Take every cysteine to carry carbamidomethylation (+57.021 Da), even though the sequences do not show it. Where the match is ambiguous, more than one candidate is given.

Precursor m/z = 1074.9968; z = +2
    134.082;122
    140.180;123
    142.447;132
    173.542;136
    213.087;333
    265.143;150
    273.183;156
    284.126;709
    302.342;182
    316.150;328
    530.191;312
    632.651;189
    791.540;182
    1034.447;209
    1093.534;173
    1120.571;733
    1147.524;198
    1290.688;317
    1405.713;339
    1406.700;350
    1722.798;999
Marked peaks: 1120.571 = y10; 1290.688 = y12; 1405.713 = y13; 1722.798 = y16; 284.126 = internal PDA; 316.150 = internal LSD; 530.191 = internal PDAMD
Best candidate: DDVPDAMDGLSDSDLETLLK, probability 60%
Neutral mass: 2147.979 Da

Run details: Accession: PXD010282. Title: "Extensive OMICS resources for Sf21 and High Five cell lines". The study's record names Spodoptera frugiperda and Trichoplusia ni. Sample details: strain: High Five; material: cells; extract: tryptic peptides, high pH reversed-phase prefractionated; method: MaxQuant Andromeda peak list, HCD FTMS. Digested with trypsin. Fragment peaks have been charge-reduced to 1+ wherever their charge could be determined.